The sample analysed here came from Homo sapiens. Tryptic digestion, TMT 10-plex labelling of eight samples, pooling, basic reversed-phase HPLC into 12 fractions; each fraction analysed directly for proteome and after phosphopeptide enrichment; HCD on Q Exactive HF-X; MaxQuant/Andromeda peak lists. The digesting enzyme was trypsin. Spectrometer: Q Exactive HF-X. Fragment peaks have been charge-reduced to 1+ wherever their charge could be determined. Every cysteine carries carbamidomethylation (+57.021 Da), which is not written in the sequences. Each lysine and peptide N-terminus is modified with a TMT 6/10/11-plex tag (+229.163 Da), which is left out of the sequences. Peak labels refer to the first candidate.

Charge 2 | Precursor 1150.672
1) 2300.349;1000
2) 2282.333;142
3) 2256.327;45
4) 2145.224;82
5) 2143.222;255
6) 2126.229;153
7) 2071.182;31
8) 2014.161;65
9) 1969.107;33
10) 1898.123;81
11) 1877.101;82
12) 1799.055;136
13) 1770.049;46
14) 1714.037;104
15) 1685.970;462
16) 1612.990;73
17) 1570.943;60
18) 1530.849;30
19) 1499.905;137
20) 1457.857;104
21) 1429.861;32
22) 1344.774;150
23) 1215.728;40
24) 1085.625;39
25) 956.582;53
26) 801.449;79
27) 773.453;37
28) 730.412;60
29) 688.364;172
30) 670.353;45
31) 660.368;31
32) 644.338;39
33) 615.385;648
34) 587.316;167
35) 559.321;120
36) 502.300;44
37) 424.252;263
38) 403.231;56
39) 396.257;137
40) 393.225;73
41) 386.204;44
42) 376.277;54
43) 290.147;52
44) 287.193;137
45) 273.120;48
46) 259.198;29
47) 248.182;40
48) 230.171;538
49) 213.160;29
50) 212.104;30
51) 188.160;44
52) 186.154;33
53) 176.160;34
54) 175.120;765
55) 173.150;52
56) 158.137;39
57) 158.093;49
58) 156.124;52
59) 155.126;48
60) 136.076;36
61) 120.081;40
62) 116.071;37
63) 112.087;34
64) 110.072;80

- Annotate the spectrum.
  y1 +R 175.120
y2 +D 290.147
y3 +L 403.231
y4 +V 502.300
y5 +L 615.385
y6 +D 730.412
y8 +II 956.582
y9 +E 1085.625
y11 +GK 1499.905
y12 +I 1612.990
y13 +T 1714.037
y14 +Y 1877.101
y15 +H 2014.161
b1 +G 287.193
b2 +H 424.252
b3 +Y 587.316
b4 +T 688.364
b5 +I 801.449
b7 +GK 1215.728
b8 +E 1344.774
b9 +I 1457.857
b10 +I 1570.943
b11 +D 1685.970
b12 +L 1799.055
b13 +V 1898.123
b15 +LD 2126.229
y1-NH3 158.093
y2-NH3 273.120
y3-NH3 386.204
b4-H2O 670.353
a1 259.198
a2 396.257
a3 559.321
a4 660.368
a5 773.453
a9 1429.861
p 2300.349
int. LV 213.160
imm. H 110.072
imm. R-NH3 112.087
imm. Y 136.076
whole tag 230.171

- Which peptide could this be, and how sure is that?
  GHYTIGKEIIDLVLDR - 99%